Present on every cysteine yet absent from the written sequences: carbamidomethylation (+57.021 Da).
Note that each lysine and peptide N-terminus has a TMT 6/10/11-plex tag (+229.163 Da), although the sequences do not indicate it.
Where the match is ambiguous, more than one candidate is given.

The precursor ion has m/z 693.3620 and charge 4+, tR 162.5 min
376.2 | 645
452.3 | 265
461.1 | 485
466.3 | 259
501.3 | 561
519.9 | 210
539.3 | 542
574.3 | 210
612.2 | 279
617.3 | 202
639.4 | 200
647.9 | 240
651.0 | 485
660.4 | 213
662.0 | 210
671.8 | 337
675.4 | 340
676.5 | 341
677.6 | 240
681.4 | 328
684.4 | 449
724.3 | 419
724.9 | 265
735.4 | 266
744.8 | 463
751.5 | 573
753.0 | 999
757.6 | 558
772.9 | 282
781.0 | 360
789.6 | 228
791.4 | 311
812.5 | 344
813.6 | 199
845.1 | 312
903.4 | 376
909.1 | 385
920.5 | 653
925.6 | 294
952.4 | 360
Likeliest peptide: RDPPAYIEEFLQQYN[+0.9840]HYK [90%]
PTMs: deamidation on N15; Formula: C123[13C]8H190N28[15N]2O36; Share of listed intensity explained: 33%; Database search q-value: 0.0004; Protein match: Protein SDA1 homolog (SDAD1, Q9NVU7); Neutral mass: 2769.419 Da; Order taken from the database: R1-D2, P3-E9
Interpreted peaks:
376.2	y1+
501.3	b2+
757.6	y16+++
539.3	y2+
651.0	b9++
724.3	b10++
909.1	b13++
781.0	b11++
676.5	y3+
845.1	b12++
791.4	y4+

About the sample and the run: Sample from Homo sapiens. Conditions of this sample: run type: fraction series; strain: Jurkat; material: cells; health: T-cell acute lymphoblastic leukemia cell line; time: 4 hours; tmt channels: vehicle (DMSO) x3, ALV1 1 µM, ALV2 1 µM; fraction: 4. Enzyme: trypsin. For these measurements the instrument was Orbitrap Fusion Lumos and fragmentation was done by CID. Fragment tolerance: 0.5 m/z.